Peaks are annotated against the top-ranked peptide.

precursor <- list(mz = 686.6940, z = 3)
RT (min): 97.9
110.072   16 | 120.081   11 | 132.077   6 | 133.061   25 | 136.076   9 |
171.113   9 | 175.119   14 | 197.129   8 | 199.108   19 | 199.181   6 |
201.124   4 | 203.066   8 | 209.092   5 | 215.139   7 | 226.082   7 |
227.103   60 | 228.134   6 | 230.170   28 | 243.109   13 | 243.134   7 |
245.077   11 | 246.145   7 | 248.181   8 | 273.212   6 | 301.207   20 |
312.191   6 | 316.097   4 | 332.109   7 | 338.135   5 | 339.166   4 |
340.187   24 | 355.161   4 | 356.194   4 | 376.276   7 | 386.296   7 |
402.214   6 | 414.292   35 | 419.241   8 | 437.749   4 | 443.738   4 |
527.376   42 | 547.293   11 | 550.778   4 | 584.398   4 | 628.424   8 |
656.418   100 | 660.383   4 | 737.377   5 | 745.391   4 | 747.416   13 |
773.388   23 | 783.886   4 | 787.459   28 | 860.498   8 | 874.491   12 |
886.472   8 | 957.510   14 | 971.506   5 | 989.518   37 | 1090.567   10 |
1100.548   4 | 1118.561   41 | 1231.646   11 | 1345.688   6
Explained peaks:
y2 +GG	133.061
y3 +I	246.145
b1 +[TMT6plex]-A	301.207
b2 +I	414.292
b3 +L	527.376
b4 +E	656.418
b5 +M	787.459
b6 +S	874.491
b7 +D	989.518
b8 +E	1118.561
b9 +L	1231.646
b10 +N	1345.688
y3-18	228.134
b7-18	971.506
b8-18	1100.548
a1	273.212
a2	386.296
a4	628.424
a8	1090.567
int IG	171.113
int PE-28	199.108
int SD	203.066
int PE-18	209.092
int LE-28	215.139
int PE	227.103
int NQ	243.109
int LE	243.134
int DE	245.077
int SDE	332.109
int PEI	340.187
int QPE	355.161
int LNQ	356.194
cleaved tag	230.170
Assignment: [TMT6plex]-AILEMSDELNQPEIIGG
Confidence: confident, 99%
Modified residues: a TMT 6/10/11-plex tag on the N-terminus | Share of listed intensity explained: 72% | Bonds covered: 12 of 16 | Source protein: DNA-directed RNA polymerase subunit omega (rpoZ, Q31MH9) | Protein positions: 60-76 | Taxon: Synechococcus elongatus | Observed mass: 2057.060 Da | Stretches of unproven order: Q11-I14

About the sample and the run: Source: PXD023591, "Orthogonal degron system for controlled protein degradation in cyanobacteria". The sample under study is from Synechococcus elongatus PCC 7942 = FACHB-805. Experimental condition: strain: PCC 7942; method: TMT labelling, nanoLC-MS/MS Q Exactive HF-X, HCD DDA; mixed conditions: uninduced, 2 h induced, 4 h induced degron system (3 replicates each). Cleavage enzyme: trypsin.